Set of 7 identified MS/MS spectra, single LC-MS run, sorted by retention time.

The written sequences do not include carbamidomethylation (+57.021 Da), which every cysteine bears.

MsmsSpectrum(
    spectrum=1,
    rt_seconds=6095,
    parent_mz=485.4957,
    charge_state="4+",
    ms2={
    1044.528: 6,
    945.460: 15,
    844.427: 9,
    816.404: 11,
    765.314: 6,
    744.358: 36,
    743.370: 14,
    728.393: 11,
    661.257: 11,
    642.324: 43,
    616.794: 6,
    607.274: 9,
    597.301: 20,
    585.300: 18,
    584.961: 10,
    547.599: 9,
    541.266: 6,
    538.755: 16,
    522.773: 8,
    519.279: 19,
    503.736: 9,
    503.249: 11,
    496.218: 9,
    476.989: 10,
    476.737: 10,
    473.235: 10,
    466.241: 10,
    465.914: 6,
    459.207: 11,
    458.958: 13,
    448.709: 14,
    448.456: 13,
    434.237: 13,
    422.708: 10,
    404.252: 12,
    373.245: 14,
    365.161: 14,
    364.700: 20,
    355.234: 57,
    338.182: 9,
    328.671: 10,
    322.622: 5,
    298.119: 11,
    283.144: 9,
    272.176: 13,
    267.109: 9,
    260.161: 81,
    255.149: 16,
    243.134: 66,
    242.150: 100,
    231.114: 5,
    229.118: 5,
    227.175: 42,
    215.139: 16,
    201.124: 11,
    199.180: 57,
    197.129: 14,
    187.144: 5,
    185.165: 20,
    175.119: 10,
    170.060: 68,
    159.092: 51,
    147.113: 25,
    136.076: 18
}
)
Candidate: WLDEHTLVTTSHDASVK
Assignment confidence: 99%
Mods: none
Precursor mass error: +2.8 ppm
Matched intensity: 23%
From protein: WD repeat-containing protein 1 (WDR1, O75083)
Location: 584-600
Observed mass: 1937.954 Da
Residues the ladder does not order: L2-E4, H5-L7, A14-V16
Ion assignments: 147.113: y1 +K; 404.252: y4 +ASV; 519.279: y5 +D; 328.671: y6^2 +H; 743.370: y7 +S; 844.427: y8 +T; 422.708: y8^2; 945.460: y9 +T; 473.235: y9^2; 1044.528: y10 +V; 522.773: y10^2; 465.914: y13^3 +HTL; 584.961: y16^3 +LDE; 642.324: b11^2; 272.176: a2; 159.092: W immonium; 585.300: y16^3 isotope

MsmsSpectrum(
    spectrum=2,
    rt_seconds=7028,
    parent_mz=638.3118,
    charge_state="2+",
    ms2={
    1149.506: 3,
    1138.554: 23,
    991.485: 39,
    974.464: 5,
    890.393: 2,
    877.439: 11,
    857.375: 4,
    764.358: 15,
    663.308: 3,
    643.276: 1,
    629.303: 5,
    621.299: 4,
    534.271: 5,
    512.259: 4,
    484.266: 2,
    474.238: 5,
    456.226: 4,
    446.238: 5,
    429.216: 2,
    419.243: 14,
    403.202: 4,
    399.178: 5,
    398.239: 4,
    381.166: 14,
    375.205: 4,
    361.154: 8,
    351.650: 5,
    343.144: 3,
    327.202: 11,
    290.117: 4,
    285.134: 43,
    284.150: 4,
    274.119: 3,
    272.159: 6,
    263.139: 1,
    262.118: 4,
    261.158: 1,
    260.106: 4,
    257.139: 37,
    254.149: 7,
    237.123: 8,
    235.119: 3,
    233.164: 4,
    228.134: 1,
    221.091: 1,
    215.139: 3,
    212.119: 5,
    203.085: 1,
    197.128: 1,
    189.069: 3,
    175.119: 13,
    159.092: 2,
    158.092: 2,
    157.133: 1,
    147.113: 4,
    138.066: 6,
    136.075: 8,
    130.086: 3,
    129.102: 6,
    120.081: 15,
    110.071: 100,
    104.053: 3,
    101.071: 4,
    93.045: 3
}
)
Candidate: HFNITEDMLR
Assignment confidence: 99%
Mods: none
Precursor mass error: +1.0 ppm
Matched intensity: 71%
Observed mass: 1274.609 Da
Residues the ladder does not order: M8-L9
Ion assignments: 175.119: y1 +R; 419.243: y3 +ML; 534.271: y4 +D; 663.308: y5 +E; 764.358: y6 +T; 877.439: y7 +I; 991.485: y8 +N; 1138.554: y9 +F; 285.134: b2 +HF; 399.178: b3 +N; 512.259: b4 +I; 857.375: b7 +TED; 158.092: y1-NH3; 974.464: y8-NH3; 381.166: b3-H2O; 257.139: a2; 484.266: a4; 629.303: parent-H2O^2; 197.128: int IT-H2O; 215.139: int IT; 228.134: int NI; 262.118: int FN; 375.205: int FNI; 104.053: M immonium; 110.071: H immonium; 120.081: F immonium

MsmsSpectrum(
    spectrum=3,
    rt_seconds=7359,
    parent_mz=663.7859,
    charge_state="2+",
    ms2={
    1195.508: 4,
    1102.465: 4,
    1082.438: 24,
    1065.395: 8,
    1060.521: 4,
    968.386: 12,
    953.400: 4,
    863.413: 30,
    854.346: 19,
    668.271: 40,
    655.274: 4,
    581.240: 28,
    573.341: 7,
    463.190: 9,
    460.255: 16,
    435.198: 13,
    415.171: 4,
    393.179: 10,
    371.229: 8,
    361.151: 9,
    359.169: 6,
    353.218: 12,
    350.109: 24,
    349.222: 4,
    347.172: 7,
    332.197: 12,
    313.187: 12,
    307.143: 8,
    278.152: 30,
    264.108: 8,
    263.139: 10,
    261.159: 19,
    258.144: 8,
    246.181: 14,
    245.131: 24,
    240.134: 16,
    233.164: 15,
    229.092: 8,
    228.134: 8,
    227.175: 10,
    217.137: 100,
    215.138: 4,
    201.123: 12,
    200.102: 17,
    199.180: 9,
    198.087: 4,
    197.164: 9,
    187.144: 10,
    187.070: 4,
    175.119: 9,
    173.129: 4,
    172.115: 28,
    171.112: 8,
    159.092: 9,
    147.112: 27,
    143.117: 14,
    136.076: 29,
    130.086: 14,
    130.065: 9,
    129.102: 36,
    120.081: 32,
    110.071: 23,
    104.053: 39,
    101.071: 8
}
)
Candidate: MLNNWSGMDMK
Assignment confidence: 99%
Mods: none
Precursor mass error: +0.5 ppm
Matched intensity: 47%
From protein: Geranylgeranyl transferase type-1 subunit beta (PGGT1B, P53609)
Location: 184-194
Observed mass: 1325.557 Da
Residues the ladder does not order: G7-M8
Ion assignments: 147.112: y1 +K; 278.152: y2 +M; 393.179: y3 +D; 581.240: y5 +GM; 668.271: y6 +S; 854.346: y7 +W; 968.386: y8 +N; 1082.438: y9 +N; 1195.508: y10 +L; 245.131: b2 +ML; 359.169: b3 +N; 129.102: y1-H2O; 130.086: y1-NH3; 1065.395: y9-NH3; 217.137: a2; 655.274: parent-NH3^2; 228.134: int LN; 229.092: int NN; 415.171: int NNW; 104.053: M immonium; 159.092: W immonium

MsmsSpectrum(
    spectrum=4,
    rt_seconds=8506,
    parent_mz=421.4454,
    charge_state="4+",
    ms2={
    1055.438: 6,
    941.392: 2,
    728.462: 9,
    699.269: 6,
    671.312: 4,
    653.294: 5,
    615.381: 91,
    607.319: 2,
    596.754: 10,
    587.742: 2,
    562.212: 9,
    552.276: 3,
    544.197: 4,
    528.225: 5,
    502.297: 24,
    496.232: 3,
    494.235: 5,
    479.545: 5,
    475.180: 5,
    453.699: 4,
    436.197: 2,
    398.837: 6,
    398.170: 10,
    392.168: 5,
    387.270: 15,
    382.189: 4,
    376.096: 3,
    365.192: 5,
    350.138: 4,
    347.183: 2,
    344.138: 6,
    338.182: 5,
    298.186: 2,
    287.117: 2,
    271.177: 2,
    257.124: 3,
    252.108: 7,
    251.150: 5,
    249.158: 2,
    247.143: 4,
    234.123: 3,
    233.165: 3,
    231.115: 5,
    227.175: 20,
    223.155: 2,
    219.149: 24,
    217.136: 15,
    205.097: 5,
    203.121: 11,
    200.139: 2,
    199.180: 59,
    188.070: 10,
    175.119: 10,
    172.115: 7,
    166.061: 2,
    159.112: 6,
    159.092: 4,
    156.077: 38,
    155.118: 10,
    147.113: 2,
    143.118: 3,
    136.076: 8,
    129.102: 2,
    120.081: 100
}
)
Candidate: FVMLHNLEHSMGMH
Assignment confidence: 99%
Mods: none
Precursor mass error: -0.1 ppm
Matched intensity: 41%
From protein: Cathepsin S (CTSS, P25774)
Location: 58-71
Observed mass: 1681.752 Da
Residues the ladder does not order: F1-V2, L7-E8
Ion assignments: 156.077: y1 +H; 287.117: y2 +M; 344.138: y3 +G; 475.180: y4 +M; 562.212: y5 +S; 699.269: y6 +H; 350.138: y6^2; 941.392: y8 +LE; 1055.438: y9 +N; 528.225: y9^2; 596.754: y10^2 +H; 398.170: y10^3; 653.294: y11^2 +L; 479.545: y12^3 +M; 247.143: b2 +FV; 544.197: y5-H2O; 587.742: y10-H2O^2; 552.276: b9-H2O^2; 219.149: a2; 365.192: int LHN; 382.189: int MLH; 494.235: int HNLE; 496.232: int MLHN; 120.081: F immonium

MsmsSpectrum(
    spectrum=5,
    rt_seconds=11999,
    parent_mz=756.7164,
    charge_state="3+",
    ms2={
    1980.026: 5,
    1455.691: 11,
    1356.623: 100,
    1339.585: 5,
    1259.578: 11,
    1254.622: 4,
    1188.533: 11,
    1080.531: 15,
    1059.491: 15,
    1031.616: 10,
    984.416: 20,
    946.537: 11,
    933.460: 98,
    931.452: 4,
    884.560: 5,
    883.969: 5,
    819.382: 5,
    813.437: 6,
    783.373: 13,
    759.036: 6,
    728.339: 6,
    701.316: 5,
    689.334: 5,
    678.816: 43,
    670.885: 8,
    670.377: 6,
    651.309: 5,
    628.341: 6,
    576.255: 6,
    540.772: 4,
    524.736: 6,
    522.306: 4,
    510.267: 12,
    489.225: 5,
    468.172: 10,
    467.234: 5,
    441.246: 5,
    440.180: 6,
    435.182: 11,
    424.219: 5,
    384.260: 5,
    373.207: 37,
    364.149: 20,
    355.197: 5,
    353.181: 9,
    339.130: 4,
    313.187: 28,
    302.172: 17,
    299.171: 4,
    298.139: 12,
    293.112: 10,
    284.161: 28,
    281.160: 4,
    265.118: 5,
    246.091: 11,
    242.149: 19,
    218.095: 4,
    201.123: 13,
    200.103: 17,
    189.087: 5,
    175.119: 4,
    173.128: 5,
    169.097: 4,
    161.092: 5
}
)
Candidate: TSLAQLQAVPAEFECIHPEK
Assignment confidence: 99%
Mods: only the fixed ones
Precursor mass error: +0.8 ppm
Matched intensity: 55%
From protein: Copine-1 (CPNE1, Q99829)
Location: 229-248
Observed mass: 2267.127 Da
Residues the ladder does not order: T1-S2, Q5-A8, F13-E14, C15-I16, H17-K20
Ion assignments: 510.267: y4; 783.373: y6 +CI; 1059.491: y8 +FE; 1188.533: y9 +E; 1259.578: y10 +A; 1356.623: y11 +P; 678.816: y11^2; 1455.691: y12 +V; 189.087: b2 +TS; 302.172: b3 +L; 373.207: b4 +A; 813.437: b8; 1339.585: y11-NH3; 819.382: y14-NH3^2; 284.161: b3-H2O; 355.197: b4-H2O; 161.092: a2; 169.097: int PA; 173.128: int SL-CO; 200.103: int AQ; 201.123: int SL; 242.149: int QL; 298.139: int PAE; 299.171: int QAV; 313.187: int LAQ; 441.246: int AQLQ

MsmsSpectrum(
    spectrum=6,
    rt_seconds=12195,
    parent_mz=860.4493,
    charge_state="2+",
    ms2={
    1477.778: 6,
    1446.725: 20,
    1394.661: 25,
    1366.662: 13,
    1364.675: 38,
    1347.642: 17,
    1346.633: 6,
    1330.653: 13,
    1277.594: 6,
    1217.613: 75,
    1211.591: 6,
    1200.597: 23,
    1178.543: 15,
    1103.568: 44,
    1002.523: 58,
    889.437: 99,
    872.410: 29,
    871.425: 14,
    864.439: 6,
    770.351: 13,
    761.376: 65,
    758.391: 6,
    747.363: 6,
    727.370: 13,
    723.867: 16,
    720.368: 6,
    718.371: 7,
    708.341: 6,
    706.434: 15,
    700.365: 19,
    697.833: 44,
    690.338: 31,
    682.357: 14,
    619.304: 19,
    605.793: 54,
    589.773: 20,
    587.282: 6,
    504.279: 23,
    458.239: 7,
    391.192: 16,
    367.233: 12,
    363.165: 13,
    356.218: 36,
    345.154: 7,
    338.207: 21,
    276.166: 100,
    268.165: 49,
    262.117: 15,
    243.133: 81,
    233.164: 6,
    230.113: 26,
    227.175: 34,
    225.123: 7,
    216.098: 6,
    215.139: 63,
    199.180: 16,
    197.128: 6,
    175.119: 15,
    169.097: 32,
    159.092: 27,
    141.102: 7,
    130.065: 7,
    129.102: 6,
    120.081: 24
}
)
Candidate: ELLFNTIQAADIDTR
Assignment confidence: 99%
Mods: none
Precursor mass error: +0.1 ppm
Matched intensity: 67%
From protein: Actin-related protein 2 (ACTR2, P61160)
Location: 280-294
Observed mass: 1718.884 Da
Residues the ladder does not order: E1-L2
Ion assignments: 175.119: y1 +R; 276.166: y2 +T; 391.192: y3 +D; 504.279: y4 +I; 619.304: y5 +D; 690.338: y6 +A; 761.376: y7 +A; 889.437: y8 +Q; 1002.523: y9 +I; 1103.568: y10 +T; 1217.613: y11 +N; 1364.675: y12 +F; 1477.778: y13 +L; 243.133: b2 +EL; 356.218: b3 +L; 718.371: b6 +FNT; 871.425: y8-H2O; 872.410: y8-NH3; 1200.597: y11-NH3; 1347.642: y12-NH3; 225.123: b2-H2O; 338.207: b3-H2O; 700.365: b6-H2O; 215.139: a2; 199.180: int LL-CO; 216.098: int NT; 227.175: int LL; 262.117: int FN; 345.154: int FNT-H2O; 363.165: int FNT; 120.081: F immonium

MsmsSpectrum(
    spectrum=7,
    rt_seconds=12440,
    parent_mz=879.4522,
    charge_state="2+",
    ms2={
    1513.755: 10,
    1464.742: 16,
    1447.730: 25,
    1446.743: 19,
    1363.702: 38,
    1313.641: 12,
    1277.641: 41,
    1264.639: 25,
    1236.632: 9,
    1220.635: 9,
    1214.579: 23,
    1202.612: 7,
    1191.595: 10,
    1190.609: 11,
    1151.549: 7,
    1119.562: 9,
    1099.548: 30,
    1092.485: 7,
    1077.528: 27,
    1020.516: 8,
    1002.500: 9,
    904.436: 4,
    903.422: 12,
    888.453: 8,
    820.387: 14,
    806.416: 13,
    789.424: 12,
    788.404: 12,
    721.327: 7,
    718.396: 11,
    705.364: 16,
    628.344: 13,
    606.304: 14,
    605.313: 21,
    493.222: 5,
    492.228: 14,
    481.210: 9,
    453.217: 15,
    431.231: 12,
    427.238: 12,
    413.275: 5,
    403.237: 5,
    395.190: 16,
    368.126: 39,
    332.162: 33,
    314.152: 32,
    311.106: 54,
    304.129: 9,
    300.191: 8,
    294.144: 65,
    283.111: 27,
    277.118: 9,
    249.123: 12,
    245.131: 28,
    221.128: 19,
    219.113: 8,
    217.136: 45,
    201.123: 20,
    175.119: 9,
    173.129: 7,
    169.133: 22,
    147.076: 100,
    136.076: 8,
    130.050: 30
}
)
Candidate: IMSLVDPNHSGLVTFQ
Assignment confidence: 99%
Mods: none
Precursor mass error: +4.6 ppm
Matched intensity: 58%
From protein: Alpha-actinin-4 (ACTN4, O43707)
Location: 814-829
Observed mass: 1756.890 Da
Residues the ladder does not order: I1-M2, H9-G11
Ion assignments: 147.076: y1 +Q; 294.144: y2 +F; 395.190: y3 +T; 888.453: y8; 1002.500: y9 +N; 1099.548: y10 +P; 1214.579: y11 +D; 1313.641: y12 +V; 1513.755: y14 +SL; 245.131: b2 +IM; 332.162: b3 +S; 1151.549: b11; 1264.639: b12 +L; 1363.702: b13 +V; 1464.742: b14 +T; 806.416: b15^2 +F; 130.050: y1-NH3; 277.118: y2-NH3; 314.152: b3-H2O; 427.238: b4-H2O; 1446.743: b14-H2O; 1447.730: b14-NH3; 217.136: a2; 1236.632: a12; 173.129: int SL-CO; 201.123: int SL; 221.128: int TF-CO; 249.123: int TF; 300.191: int SLV; 431.231: int MSLV

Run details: Sampled organism(s): Homo sapiens. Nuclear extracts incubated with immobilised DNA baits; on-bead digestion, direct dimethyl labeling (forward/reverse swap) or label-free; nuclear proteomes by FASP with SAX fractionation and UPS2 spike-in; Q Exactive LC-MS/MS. Sample details: material: peripheral blood mononuclear cell nuclear extract; treatment: none (nuclear proteome); extract: nuclear extract, FASP digest; method: label-free, SAX fractionation; fraction: SAX pH 6. Fragmentation = HCD.